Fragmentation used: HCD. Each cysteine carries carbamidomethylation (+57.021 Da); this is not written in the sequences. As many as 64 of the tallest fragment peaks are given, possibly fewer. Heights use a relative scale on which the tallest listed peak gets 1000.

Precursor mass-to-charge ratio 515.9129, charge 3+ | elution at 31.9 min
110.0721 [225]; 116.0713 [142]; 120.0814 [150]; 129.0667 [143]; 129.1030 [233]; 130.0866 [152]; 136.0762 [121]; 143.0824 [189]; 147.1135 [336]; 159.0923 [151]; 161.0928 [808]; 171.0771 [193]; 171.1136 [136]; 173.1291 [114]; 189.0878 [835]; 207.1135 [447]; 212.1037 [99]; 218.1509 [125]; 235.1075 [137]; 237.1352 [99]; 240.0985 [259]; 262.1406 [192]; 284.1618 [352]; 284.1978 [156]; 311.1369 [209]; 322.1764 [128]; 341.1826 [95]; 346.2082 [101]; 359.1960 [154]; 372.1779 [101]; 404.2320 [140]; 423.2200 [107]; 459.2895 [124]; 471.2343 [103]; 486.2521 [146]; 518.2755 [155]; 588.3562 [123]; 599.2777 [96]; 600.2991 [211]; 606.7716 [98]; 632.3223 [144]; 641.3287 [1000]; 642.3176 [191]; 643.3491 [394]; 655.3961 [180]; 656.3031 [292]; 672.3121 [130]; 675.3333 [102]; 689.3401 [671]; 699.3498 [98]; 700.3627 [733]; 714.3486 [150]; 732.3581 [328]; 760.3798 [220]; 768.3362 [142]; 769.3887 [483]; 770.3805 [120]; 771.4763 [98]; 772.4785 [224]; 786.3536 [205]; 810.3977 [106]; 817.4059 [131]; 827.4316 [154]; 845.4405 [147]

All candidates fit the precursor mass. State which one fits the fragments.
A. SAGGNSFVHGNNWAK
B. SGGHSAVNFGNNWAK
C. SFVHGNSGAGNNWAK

C, sequence SFVHGNSGAGNNWAK.

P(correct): 0.99
Fragment assignments: y(1)+ (147.1135), y(2)+ (218.1509), y(3)+ (404.2320), y(4)+ (518.2755), y(5)+ (632.3223), y(6)+ (689.3401), y(7)+ (760.3798), y(8)+ (817.4059), y(12)++ (606.7716), y(13)++ (656.3031), b(2)+ (235.1075), b(4)+ (471.2343), b(8)+ (786.3536), y(1)-H2O+ (129.1030), y(1)-NH3+ (130.0866), y(6)-NH3+ (672.3121), y(7)-NH3++ (372.1779), b(8)-H2O+ (768.3362), a(2)+ (207.1135), imm H (110.0721), imm F (120.0814), imm W (159.0923)